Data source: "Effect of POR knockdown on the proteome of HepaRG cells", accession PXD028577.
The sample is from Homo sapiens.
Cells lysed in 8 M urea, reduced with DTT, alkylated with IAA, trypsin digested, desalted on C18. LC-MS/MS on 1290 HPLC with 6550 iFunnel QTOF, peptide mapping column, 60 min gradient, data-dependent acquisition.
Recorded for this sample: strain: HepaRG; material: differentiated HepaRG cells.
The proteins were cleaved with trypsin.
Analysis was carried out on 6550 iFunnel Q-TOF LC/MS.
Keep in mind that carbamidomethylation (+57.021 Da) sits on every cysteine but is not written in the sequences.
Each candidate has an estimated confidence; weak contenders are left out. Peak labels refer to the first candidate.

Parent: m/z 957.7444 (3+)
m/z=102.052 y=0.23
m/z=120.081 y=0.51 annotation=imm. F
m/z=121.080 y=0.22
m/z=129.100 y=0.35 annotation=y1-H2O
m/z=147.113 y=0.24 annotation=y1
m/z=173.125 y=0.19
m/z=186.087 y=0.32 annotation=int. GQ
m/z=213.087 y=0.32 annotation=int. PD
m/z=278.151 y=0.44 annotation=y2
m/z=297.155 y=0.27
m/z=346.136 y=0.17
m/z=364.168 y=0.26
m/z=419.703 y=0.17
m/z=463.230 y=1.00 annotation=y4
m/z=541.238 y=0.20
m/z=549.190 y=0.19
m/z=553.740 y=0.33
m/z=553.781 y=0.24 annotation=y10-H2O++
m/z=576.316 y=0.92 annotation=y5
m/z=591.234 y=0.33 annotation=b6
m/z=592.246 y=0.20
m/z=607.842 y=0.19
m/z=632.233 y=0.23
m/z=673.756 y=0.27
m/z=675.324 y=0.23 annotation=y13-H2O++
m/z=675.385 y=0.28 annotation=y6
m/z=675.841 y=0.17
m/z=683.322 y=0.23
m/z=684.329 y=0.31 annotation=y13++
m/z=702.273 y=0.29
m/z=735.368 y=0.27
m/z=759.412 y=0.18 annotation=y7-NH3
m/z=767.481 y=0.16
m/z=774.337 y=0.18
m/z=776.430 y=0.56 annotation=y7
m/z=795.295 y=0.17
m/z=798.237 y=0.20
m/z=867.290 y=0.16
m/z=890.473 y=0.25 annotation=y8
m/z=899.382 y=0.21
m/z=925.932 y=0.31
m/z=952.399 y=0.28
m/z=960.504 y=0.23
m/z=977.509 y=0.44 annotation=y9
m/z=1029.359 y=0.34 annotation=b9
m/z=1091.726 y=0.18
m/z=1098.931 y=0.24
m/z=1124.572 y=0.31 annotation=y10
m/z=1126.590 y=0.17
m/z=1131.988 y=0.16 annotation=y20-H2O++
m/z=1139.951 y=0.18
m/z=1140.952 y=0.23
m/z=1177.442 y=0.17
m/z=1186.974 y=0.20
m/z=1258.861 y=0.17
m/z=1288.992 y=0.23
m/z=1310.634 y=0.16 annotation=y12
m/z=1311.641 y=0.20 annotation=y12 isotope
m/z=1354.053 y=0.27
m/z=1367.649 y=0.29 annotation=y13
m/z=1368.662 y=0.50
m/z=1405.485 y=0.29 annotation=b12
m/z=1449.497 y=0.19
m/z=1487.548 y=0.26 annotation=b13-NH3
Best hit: ASPDGYDCYFDNVGGEFSNTVIGQMK - 99%
Elemental formula: C124H179N31O44S2
Bonds covered: 14 of 25
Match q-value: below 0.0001
Protein: Prostaglandin reductase 1 (PTGR1, Q14914)
Residues: 206-231
Taxon: Homo sapiens
Observed mass: 2870.211 Da
Residues whose order the peaks leave open: A1-Y6, D7-Y9, F10-N12, G15-E16, G23-Q24